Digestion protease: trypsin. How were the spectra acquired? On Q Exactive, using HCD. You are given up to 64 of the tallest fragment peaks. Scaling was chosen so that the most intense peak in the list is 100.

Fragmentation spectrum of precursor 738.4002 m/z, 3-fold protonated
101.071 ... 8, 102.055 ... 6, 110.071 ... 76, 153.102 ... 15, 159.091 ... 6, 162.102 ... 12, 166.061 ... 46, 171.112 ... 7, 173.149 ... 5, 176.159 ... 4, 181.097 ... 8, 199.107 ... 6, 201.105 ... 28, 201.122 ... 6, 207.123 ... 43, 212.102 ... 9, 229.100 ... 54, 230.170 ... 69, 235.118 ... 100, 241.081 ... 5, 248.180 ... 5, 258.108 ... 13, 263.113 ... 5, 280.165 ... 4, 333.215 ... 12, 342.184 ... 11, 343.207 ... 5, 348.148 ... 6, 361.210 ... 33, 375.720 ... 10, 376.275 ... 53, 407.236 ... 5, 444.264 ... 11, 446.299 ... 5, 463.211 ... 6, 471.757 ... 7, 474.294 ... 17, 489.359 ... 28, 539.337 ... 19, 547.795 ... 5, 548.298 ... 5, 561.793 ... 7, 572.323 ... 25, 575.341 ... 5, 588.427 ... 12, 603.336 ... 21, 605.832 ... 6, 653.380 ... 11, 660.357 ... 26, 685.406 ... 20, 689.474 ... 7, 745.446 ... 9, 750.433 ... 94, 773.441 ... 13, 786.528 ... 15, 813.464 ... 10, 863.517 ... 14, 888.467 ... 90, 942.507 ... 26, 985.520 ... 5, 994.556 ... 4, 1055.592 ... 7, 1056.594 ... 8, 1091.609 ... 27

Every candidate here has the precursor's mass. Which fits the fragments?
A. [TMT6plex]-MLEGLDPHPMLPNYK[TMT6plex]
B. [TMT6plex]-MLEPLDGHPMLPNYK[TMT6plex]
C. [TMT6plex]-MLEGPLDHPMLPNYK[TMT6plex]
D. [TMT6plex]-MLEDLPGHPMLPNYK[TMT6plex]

A
Match counts for b and y ions: 16 for A, 14 for B, 14 for C and 13 for D.

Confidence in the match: very strong, 99%
Peak labels:
- imm E, 102.055
- imm H, 110.071
- int. GL, 171.112
- int. PM-CO, 201.105
- int. PH-CO, 207.123
- int. PN, 212.102
- int. PM, 229.100
- cleaved tag, 230.170
- int. PH, 235.118
- a1, 333.215
- int. PML, 342.184
- b1, 361.210
- y4++, 375.720
- y1, 376.275
- a2, 446.299
- int. PHPM, 463.211
- b2, 474.294
- y2, 539.337
- b8++, 561.793
- a3, 575.341
- b3, 603.336
- y3, 653.380
- b4, 660.357
- a5, 745.446
- y4, 750.433
- b5, 773.441
- y5, 863.517
- b6, 888.467
- b7, 985.520
- y6, 994.556
- y7, 1091.609
Probable second peptide in the scan: [TMT6plex]-VDQIQEIVTGNPTVIK[TMT6plex]/3 at m/z 738.10, with b2 444.264, y2 489.359, b3 572.323, y3 588.427, b4 685.406, y4 689.474, y5 786.528, b5 813.464, b6 942.507, b7 1055.592